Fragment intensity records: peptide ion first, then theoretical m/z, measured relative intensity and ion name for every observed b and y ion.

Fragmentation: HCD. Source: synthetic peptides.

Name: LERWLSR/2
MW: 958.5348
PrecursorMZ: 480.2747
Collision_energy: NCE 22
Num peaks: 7
175.119 463 y1
243.134 113 b2
359.211 999 y5²⁺
399.235 84 b3
561.314 296 y4
698.398 135 b5
785.430 478 b6

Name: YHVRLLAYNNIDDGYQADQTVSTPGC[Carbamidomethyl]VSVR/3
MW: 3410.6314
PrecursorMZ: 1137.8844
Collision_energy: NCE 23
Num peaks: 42
175.119 76 y1
274.187 33 y2
301.130 65 b2
361.219 159 y3
387.700 31 y7²⁺
400.198 37 b3
460.288 47 y4
556.299 27 b4
622.830 52 b10²⁺
677.340 36 y6
679.372 31 b11²⁺
736.886 45 b12²⁺
774.393 999 y7
782.467 129 b6
794.399 101 b13²⁺
802.888 29 y15²⁺
822.910 58 b14²⁺
853.504 92 b7
875.440 254 y8
904.442 110 b15²⁺
912.931 55 y17²⁺
962.472 789 y9
968.471 169 b16²⁺
970.444 43 y18²⁺
1003.990 185 b17²⁺
1016.568 66 b8
1061.541 394 y10
1125.532 185 b19²⁺
1130.611 50 b9
1162.589 181 y11
1176.056 153 b20²⁺
1225.590 226 b21²⁺
1269.106 55 b22²⁺
1290.647 95 y12
1319.630 125 b23²⁺
1357.738 50 b11
1405.674 90 y13
1472.765 40 b12
1476.711 125 y14
1587.791 65 b13
1604.770 43 y15
1807.876 30 b15

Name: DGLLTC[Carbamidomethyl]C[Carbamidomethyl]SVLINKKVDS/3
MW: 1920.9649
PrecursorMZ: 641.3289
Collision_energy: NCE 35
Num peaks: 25
106.050 77 y1
173.056 226 b2
221.077 60 y2
286.140 999 b3
320.145 20 y3
345.693 11 y6²⁺
399.224 61 b4
402.235 36 y7²⁺
448.240 220 y4
458.777 37 y8²⁺
500.271 29 b5
508.311 13 y9²⁺
551.827 25 y10²⁺
576.335 112 y5
631.842 134 y11²⁺
690.378 247 y6
711.858 297 y12²⁺
762.381 537 y13²⁺
803.462 163 y7
818.923 228 y14²⁺
875.466 13 y15²⁺
916.546 147 y8
1015.615 36 y9
1102.647 72 y10
1262.677 49 y11

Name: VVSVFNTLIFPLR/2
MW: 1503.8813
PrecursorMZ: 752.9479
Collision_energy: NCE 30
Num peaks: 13
175.119 377 y1
199.144 685 b2
286.176 353 b3
385.256 505 y3
532.324 719 y4
645.408 460 y5
758.492 431 y6
859.540 314 y7
973.572 912 b9
973.583 912 y8
1120.640 999 b10
1120.651 999 y9
1306.752 753 y11

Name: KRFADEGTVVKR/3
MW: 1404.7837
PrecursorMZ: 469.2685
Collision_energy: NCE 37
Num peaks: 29
175.119 523 y1
201.645 49 y3²⁺
216.640 11 b3²⁺
251.179 103 y4²⁺
252.158 20 b4²⁺
285.203 49 b2
301.703 62 y5²⁺
303.214 314 y2
309.672 119 b5²⁺
330.214 70 y6²⁺
374.193 17 b6²⁺
394.735 10 y7²⁺
402.282 999 y3
402.704 35 b7²⁺
432.272 17 b3
452.248 8 y8²⁺
453.227 28 b8²⁺
501.351 612 y4
503.309 117 b4
602.398 237 y5
618.336 419 b5
639.352 17 y11²⁺
659.420 315 y6
747.378 106 b6
788.462 58 y7
804.400 180 b7
903.489 22 y8
905.448 74 b8
1004.516 20 b9

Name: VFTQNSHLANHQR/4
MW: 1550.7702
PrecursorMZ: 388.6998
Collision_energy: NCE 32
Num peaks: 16
175.119 334 y1
220.622 95 y3²⁺
303.178 342 y2
369.704 163 y6²⁺
435.885 127 y11³⁺
438.233 565 y7²⁺
440.236 249 y3
481.749 295 y8²⁺
538.771 706 y9²⁺
554.279 404 y4
602.800 299 y10²⁺
625.307 999 b11²⁺
625.316 999 y5
653.324 485 y11²⁺
738.401 659 y6
1076.534 117 y9

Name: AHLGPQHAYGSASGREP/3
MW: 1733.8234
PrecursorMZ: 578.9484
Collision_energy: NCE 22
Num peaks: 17
209.103 510 b2
322.187 261 b3
371.193 185 b7²⁺
406.712 537 b8²⁺
458.236 79 y4
488.243 264 b9²⁺
516.754 77 b10²⁺
545.268 78 y5
560.270 83 b11²⁺
566.263 96 y11²⁺
595.789 107 b12²⁺
616.305 89 y6
678.818 79 y13²⁺
707.329 732 y14²⁺
760.358 232 y8
763.871 999 y15²⁺
923.422 224 y9

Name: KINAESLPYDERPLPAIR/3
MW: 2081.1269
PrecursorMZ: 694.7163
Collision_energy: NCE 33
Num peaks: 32
175.119 336 y1
228.650 2 y4²⁺
242.186 80 b2
288.203 23 y2
333.719 7 y6²⁺
356.229 33 b3
359.240 6 y3
411.769 133 y7²⁺
427.266 23 b4
456.293 64 y4
476.290 999 y8²⁺
533.804 22 y9²⁺
556.309 21 b5
569.377 7 y5
615.336 13 y10²⁺
643.341 18 b6
663.862 230 y11²⁺
666.430 170 y6
708.859 9 b12²⁺
720.404 62 y12²⁺
756.425 38 b7
763.920 246 y13²⁺
813.928 6 b14²⁺
822.531 12 y7
828.441 158 y14²⁺
863.960 175 y15²⁺
897.973 11 b16²⁺
920.981 520 y16²⁺
951.573 32 y8
954.515 4 b17²⁺
977.523 198 y17²⁺
1131.568 15 b10

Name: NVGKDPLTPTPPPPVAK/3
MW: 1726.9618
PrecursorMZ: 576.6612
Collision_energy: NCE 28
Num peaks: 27
147.113 45 y1
214.119 153 b2
218.150 26 y2
304.692 50 y6²⁺
306.161 8 b6²⁺
353.218 999 y7²⁺
399.235 42 b4
403.742 25 y8²⁺
413.227 42 b8²⁺
414.271 15 y4
452.269 132 y9²⁺
461.753 14 b9²⁺
502.792 45 y10²⁺
511.324 140 y5
514.262 91 b5
607.861 8 y12²⁺
608.377 327 y6
611.315 40 b6
705.429 941 y7
724.399 140 b7
757.932 112 y15²⁺
806.477 63 y8
825.446 366 b8
903.530 236 y9
1004.578 12 y10
1023.547 51 b10
1214.714 10 y12

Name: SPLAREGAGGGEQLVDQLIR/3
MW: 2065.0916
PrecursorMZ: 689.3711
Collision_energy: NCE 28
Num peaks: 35
175.119 159 y1
185.092 90 b2
288.203 126 y2
298.176 84 b3
369.213 22 b4
372.224 19 y6²⁺
401.287 66 y3
428.766 18 y7²⁺
448.733 18 b10²⁺
477.244 48 b11²⁺
492.795 19 y8²⁺
525.314 64 b5
529.346 192 y4
541.765 220 b12²⁺
605.794 694 b13²⁺
644.373 794 y5
654.357 61 b6
662.336 282 b14²⁺
711.378 44 b7
711.870 42 b15²⁺
743.441 999 y6
769.384 47 b16²⁺
782.416 133 b8
833.413 75 b17²⁺
839.437 103 b9
849.450 93 y16²⁺
856.525 553 y7
884.969 218 y17²⁺
896.458 115 b10
941.511 153 y18²⁺
953.480 137 b11
984.584 168 y8
1082.522 283 b12
1210.581 117 b13
1323.665 21 b14